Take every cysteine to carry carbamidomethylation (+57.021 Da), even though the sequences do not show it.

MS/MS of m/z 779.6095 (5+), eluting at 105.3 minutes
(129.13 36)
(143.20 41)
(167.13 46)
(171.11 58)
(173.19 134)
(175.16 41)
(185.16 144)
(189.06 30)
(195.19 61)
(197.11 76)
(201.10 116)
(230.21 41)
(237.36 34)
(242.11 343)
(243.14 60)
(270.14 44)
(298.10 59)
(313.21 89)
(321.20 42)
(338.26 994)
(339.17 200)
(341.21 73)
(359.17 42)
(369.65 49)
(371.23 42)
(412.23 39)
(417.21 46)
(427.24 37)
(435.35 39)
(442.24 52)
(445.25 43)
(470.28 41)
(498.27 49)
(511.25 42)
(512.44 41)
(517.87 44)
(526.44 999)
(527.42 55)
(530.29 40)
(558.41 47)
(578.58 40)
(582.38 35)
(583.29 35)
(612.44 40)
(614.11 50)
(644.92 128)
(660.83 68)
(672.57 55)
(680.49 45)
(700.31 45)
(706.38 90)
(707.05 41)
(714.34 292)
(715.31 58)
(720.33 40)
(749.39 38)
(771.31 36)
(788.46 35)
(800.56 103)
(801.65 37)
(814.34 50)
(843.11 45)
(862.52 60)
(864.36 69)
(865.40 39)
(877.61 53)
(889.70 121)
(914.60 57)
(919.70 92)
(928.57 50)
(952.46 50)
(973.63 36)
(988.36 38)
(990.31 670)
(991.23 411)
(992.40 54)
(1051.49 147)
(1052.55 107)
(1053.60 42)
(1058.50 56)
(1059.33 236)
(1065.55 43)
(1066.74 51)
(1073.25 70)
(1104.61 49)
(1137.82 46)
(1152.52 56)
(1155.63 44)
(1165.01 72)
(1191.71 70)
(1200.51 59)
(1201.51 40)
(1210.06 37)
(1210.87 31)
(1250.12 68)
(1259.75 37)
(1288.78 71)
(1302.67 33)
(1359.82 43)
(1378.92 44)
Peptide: AGLVTSLGFGHVSGLVALVHPEAFIAALDPSEREDYR, probability 99%
Modifications: none | Chemical formula: C176H273N47O53 | Calculated monoisotopic mass: 3893.0112 Da | Matched intensity: 42% | Bond coverage: 11 of 36 | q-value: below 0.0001 | Source protein: Fatty acid synthase (MSMEI_4637, I7GCU8) | Protein's organism: Mycolicibacterium smegmatis | Order not shown by the fragments: A1-G2, S6-V16, A17-V19, P21-D29, P30-R33, E34-D35
Assigned peaks: 526.44 y8^2 | 338.26 y2 | 990.31 y17^2 | 242.11 b3 | 1051.49 y8 | 1052.55 y8 iso1 | 800.56 y21^3 | 706.38 y18^3 | 313.21 a4 | 341.21 b4 | 1058.50 y18^2 | 442.24 b5 | 511.25 b6-18 | 175.16 y1 | 720.33 y5-18 | 129.13 b2 | 582.38 y4

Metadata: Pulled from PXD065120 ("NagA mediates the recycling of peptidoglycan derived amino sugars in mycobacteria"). The sample material stems from Mycolicibacterium smegmatis. Digestion enzyme: trypsin. Spectra were acquired on Orbitrap Fusion. Fragment m/z values are accurate only to about 0.5.